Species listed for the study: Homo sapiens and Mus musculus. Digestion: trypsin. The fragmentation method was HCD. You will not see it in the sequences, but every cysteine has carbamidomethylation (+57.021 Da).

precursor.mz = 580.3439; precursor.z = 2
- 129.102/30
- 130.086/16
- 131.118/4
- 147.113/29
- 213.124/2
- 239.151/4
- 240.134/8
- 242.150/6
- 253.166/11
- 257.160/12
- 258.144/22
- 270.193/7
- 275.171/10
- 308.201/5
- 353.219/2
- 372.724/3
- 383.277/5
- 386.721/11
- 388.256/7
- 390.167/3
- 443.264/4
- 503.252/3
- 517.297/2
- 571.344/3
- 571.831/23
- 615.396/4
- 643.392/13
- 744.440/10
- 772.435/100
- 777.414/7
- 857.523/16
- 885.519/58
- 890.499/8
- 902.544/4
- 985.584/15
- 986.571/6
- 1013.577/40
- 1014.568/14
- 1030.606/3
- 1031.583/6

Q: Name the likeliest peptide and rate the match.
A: IRLPYELQK
Confidence: 99%

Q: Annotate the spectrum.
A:
129.102	y1-H2O+
130.086	y1-NH3+
147.113	y1+
242.150	int. LQ
253.166	b2-NH3+
257.160	y2-H2O+
258.144	y2-NH3+
270.193	b2+
275.171	y2+
383.277	b3+
386.721	b6++
388.256	y3+
390.167	int. PYE
443.264	b7++
503.252	int. LPYE
517.297	y4+
571.344	parent-H2O++
571.831	parent-NH3++
615.396	a5+
643.392	b5+
744.440	a6+
772.435	b6+
777.414	y6+
857.523	a7+
885.519	b7+
890.499	y7+
985.584	a8+
1013.577	b8+